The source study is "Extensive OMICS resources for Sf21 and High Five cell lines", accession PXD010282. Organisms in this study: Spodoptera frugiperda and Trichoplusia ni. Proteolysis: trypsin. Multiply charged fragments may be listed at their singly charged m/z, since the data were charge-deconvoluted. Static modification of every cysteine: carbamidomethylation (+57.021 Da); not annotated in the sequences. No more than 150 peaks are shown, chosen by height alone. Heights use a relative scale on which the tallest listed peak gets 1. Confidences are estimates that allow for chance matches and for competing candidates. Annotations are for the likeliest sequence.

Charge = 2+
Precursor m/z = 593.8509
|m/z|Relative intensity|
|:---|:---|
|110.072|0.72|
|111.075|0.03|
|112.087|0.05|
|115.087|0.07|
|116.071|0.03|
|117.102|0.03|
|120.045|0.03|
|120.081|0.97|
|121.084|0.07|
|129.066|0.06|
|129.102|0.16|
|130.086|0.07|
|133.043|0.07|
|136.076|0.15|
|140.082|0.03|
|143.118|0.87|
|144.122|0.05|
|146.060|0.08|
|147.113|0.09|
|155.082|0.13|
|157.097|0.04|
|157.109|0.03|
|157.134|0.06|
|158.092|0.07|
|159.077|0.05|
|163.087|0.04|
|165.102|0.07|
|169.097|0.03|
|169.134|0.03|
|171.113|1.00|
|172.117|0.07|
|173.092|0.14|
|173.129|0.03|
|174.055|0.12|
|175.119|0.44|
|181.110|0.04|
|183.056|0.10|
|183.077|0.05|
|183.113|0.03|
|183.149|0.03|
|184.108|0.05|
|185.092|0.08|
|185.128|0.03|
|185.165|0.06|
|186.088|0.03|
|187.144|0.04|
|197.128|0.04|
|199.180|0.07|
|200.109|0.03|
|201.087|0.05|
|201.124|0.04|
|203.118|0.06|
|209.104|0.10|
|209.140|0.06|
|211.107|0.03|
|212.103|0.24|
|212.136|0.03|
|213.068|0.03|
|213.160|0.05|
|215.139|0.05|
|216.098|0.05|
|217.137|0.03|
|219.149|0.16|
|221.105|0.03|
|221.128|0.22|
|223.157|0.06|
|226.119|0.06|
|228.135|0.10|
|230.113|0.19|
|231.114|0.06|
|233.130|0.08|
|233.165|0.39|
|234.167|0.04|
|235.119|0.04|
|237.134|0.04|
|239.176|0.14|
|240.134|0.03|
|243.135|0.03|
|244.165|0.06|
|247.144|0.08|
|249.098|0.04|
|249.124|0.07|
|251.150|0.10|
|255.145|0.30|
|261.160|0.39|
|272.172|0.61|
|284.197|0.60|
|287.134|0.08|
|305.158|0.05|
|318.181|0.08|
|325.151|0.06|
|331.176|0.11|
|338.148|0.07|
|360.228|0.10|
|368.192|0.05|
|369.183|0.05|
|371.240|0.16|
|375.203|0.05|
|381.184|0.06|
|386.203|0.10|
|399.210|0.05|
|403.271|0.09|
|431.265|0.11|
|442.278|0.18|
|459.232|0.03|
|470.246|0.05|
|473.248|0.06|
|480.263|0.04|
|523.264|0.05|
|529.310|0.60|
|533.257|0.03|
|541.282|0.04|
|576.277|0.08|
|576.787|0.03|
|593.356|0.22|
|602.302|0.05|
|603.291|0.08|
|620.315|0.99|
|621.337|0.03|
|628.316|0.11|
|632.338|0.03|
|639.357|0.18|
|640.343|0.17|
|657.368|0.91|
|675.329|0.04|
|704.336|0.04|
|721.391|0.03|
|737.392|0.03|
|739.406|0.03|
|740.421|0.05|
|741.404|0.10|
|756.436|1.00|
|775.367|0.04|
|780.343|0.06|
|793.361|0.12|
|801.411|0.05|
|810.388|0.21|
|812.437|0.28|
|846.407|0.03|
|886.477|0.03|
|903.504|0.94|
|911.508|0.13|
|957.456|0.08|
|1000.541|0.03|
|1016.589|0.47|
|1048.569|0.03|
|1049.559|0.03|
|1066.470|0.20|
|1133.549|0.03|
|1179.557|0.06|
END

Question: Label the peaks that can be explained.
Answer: 112.087 -> R-NH3 immonium; 120.081 -> F immonium; 121.084 -> F immonium 13C; 143.118 -> a2; 144.122 -> a2 13C; 157.109 -> y1-H2O; 158.092 -> y1-NH3; 159.077 -> internal SA; 169.134 -> internal VP-CO; 171.113 -> b2; 172.117 -> b2 13C; 175.119 -> y1; 185.165 -> internal VL-CO; 197.128 -> internal VP; 213.160 -> internal VL; 216.098 -> internal QS; 219.149 -> internal FV-CO; 228.135 -> internal VQ; 233.165 -> internal LF-CO; 234.167 -> internal LF-CO 13C; 247.144 -> internal FV; 255.145 -> y2-NH3; 261.160 -> internal LF; 272.172 -> y2; 284.197 -> b3; 287.134 -> internal QSA; 360.228 -> internal VLF; 371.240 -> y3; 375.203 -> internal FVQ; 386.203 -> internal VQSA; 403.271 -> a4; 431.265 -> b4; 442.278 -> y4; 529.310 -> y5; 639.357 -> y6-H2O; 640.343 -> y6-NH3; 657.368 -> y6; 739.406 -> y7-NH3; 756.436 -> y7; 886.477 -> y8-NH3; 903.504 -> y8; 1016.589 -> y9

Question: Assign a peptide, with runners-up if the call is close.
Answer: AVLFVQSAVPR 99%

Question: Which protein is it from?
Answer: tryptophan--tRNA ligase (LOC126910655, A0A9R0DLN8, Spodoptera frugiperda), residues 123 to 133; it is shared, with other genes numbering 1.

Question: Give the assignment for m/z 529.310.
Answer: m/z 529.310 is y5: the last 5 residues (SAVPR), charge 1+.

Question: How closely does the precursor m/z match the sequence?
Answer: Theory gives m/z 593.8508; the error is then +0.2 ppm.

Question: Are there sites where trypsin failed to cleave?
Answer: No site was missed.